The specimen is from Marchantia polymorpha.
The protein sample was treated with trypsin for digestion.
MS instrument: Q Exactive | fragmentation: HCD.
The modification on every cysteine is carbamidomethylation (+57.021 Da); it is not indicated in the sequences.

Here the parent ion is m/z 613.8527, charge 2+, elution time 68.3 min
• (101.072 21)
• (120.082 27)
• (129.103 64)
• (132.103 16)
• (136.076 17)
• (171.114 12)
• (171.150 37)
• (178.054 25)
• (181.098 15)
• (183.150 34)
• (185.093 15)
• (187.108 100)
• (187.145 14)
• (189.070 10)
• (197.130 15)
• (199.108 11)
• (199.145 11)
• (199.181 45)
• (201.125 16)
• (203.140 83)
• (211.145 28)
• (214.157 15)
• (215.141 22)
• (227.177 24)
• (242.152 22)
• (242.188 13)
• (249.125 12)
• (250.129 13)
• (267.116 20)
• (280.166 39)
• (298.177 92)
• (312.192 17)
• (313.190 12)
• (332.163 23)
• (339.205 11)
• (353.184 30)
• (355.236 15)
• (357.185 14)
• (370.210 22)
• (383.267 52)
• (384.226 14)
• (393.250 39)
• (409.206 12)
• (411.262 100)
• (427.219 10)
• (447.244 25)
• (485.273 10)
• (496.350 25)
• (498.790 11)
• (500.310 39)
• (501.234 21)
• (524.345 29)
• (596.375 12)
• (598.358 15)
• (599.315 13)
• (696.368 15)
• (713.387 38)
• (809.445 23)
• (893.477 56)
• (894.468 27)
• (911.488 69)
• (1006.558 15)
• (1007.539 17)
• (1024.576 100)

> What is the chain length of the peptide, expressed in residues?
The peptide has 11 residues.

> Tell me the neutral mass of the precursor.
It is 1225.691 Da, since (m/z − 1.00728) × 2 gives that value.

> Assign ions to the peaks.
203.140 → y2 +IA
242.188 → b2 +IK
485.273 → b4 +NE
598.358 → b5 +I
713.387 → b6 +D
911.488 → b8 +PT
1024.576 → b9 +L
339.205 → b3-NH3
893.477 → b8-H2O
894.468 → b8-NH3
447.244 → b8-H2O(2+)
1006.558 → b9-H2O
1007.539 → b9-NH3
312.192 → PTL internal
427.219 → IDPT internal

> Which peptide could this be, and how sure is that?
IKNEIDPTLIA
ID confidence: 98%

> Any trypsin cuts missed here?
The enzyme failed to cut after K2, giving a count of 1.

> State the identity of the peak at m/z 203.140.
mz=203.140; ion=y2; description=the last 2 residues (IA), charge 1+

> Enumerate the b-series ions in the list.
b2, b4, b5, b6, b8 and b9.

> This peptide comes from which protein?
ATP synthase delta chain, chloroplastic (AXG93_1356s1050, A0A176WST2), residues 383 to 393 (not unique: other genes encoding it, 1).